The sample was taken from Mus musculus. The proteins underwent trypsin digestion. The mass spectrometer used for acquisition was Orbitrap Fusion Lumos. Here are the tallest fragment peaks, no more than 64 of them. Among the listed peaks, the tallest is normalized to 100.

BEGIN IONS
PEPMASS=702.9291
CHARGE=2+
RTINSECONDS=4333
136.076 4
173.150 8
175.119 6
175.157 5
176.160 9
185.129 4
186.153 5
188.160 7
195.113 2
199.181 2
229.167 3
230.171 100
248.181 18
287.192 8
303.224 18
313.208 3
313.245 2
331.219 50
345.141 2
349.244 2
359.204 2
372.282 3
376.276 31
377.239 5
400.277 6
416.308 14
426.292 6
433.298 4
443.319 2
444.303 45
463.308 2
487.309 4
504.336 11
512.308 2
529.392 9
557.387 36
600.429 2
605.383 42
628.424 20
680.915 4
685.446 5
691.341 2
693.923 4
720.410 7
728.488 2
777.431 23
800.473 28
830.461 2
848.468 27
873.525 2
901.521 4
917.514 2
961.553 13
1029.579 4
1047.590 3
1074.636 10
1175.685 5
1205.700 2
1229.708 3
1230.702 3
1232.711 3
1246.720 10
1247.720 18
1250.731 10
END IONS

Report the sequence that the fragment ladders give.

Neutral precursor mass: 1403.844 Da, from m/z 702.9291 at charge 2+.

y series, reading in from the C-terminus, initial value water plus a proton (19.018):
y1 376.276: +357.258 = K(+229.16)
y2 504.336: +128.060 = Q
y3 605.383: +101.047 = T
y4 720.410: +115.027 = D
y5 777.431: +57.021 = G
y6 848.468: +71.037 = A
y7 961.553: +113.085 = L/I
y8 1074.636: +113.083 = L/I
Last y ion to whole peptide (MH+): 330.21 = T with the terminal +229.16

Stepping through the b ions from the N-terminus, beginning from a proton (1.007):
b1 331.219: +330.212 = T with the terminal +229.16
b2 444.303: +113.084 = L/I
b3 557.387: +113.084 = L/I
b4 628.424: +71.037 = A
b5 685.446: +57.022 = G
b6 800.473: +115.027 = D
b7 901.521: +101.048 = T
b8 1029.579: +128.058 = Q
Remaining mass between the last b ion and MH+ - H2O: 357.26 = K(+229.16)

The match is the peptide [+229.1629]-TLLAGDTQK[+229.1629]. Its calculated mass is 1403.839 Da. These steps cannot tell L from I.

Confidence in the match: firm
Assigned peaks: {"185.129": "int(LA)", "230.171": "whole tag", "303.224": "a1", "331.219": "b1", "345.141": "int(DTQ)", "376.276": "y1", "416.308": "a2", "426.292": "b2-H2O", "444.303": "b2", "487.309": "y2-NH3", "504.336": "y2", "529.392": "a3", "557.387": "b3", "600.429": "a4", "605.383": "y3", "628.424": "b4", "685.446": "b5", "693.923": "precursor-H2O^2", "720.410": "y4", "777.431": "y5", "800.473": "b6", "830.461": "y6-H2O", "848.468": "y6", "873.525": "a7", "901.521": "b7", "961.553": "y7", "1029.579": "b8", "1074.636": "y8"}